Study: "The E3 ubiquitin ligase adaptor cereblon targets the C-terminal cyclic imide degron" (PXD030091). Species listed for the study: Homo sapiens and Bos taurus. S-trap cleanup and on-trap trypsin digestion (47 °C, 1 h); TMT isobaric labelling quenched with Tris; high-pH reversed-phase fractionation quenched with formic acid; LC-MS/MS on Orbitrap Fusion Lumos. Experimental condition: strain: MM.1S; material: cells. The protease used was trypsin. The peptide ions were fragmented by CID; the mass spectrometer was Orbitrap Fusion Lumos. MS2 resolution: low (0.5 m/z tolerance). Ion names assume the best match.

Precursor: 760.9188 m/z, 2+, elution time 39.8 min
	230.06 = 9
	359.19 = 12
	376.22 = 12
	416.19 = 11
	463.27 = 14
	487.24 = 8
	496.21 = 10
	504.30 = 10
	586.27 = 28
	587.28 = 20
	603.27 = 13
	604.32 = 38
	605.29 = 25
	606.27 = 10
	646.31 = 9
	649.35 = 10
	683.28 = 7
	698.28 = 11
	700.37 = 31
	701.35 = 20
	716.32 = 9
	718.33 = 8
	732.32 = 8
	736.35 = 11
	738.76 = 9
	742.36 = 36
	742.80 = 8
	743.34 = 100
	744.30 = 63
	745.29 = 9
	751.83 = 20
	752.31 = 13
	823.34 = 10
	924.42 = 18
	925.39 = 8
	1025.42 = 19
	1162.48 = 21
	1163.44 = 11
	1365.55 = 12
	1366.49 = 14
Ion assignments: y1 at 376.22; y2 at 463.27; y4 at 649.35; y5 at 736.35; y6 at 823.34; y7 at 924.42; y8 at 1025.42; y9 at 1162.48; b2 at 496.21; b4 at 698.28; y5-18 at 718.33; y8-18^2+ at 504.30; b1 or y1-17 at 359.19; precursor-18^2+ at 751.83; y7 isotope at 925.39; y9 isotope at 1163.44
Leading candidate: (tmt)-EHTTSSSVSK(tmt), very high, 99%
Calculated mass: 1519.8248 Da
Precursor error: -1.1 ppm
Bonds covered: 8 of 9
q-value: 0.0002